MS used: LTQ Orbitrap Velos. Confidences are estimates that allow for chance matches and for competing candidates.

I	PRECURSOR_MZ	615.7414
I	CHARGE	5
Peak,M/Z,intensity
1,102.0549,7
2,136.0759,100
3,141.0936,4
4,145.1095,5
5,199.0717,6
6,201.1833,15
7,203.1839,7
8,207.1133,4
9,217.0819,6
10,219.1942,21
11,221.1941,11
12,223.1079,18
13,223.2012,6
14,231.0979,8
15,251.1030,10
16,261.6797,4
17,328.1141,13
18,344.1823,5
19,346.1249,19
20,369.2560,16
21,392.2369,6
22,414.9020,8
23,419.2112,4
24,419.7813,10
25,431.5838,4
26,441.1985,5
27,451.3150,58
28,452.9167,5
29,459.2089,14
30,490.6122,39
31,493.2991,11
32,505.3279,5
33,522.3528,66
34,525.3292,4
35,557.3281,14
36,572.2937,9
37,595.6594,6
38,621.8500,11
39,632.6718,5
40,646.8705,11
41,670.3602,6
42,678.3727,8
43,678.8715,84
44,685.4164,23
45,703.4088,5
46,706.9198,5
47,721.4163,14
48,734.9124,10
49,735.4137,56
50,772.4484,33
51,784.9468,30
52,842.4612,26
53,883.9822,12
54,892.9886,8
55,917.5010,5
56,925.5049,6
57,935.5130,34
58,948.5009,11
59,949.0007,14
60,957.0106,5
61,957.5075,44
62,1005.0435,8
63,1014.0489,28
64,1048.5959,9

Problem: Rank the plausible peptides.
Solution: [iTRAQ8plex]-K[iTRAQ8plex]TM[Oxidation]QENLVDTELIYSYAK[iTRAQ8plex] (prob. 99%)

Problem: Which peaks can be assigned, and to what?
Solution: 102.0549 E immonium, 136.0759 Y immonium, 199.0717 int(DT-H2O), 217.0819 int(DT), 223.1079 int(YS-CO), 231.0979 int(TE), 251.1030 int(YS), 261.6797 y2^2+, 328.1141 int(DTE-H2O), 344.1823 int(TEL), 346.1249 int(DTE), 369.2560 b1^2+, 419.7813 b2^2+, 451.3150 y1, 459.2089 int(DTEL), 493.2991 b3^2+, 505.3279 y2-NH3, 522.3528 y2, 557.3281 b4^2+, 621.8500 b5^2+, 670.3602 b6-NH3^2+, 678.8715 b6^2+, 685.4164 y3, 735.4137 b7^2+, 772.4484 y4, 784.9468 b8^2+, 842.4612 b9^2+, 883.9822 b10-H2O^2+, 892.9886 b10^2+, 917.5010 y5-H2O, 935.5130 y5, 948.5009 b11-H2O^2+, 949.0007 b11-NH3^2+, 957.5075 b11^2+, 1005.0435 b12-H2O^2+, 1014.0489 b12^2+, 1048.5959 y6

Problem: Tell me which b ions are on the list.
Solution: b1, b2, b3, b4, b5, b6, b7, b8, b9, b10, b11 and b12.

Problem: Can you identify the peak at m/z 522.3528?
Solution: m/z 522.3528 is labelled y2, which refers to the last 2 residues (AK), charge 1+.

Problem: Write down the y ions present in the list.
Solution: y1, y2, y3, y4, y5 and y6.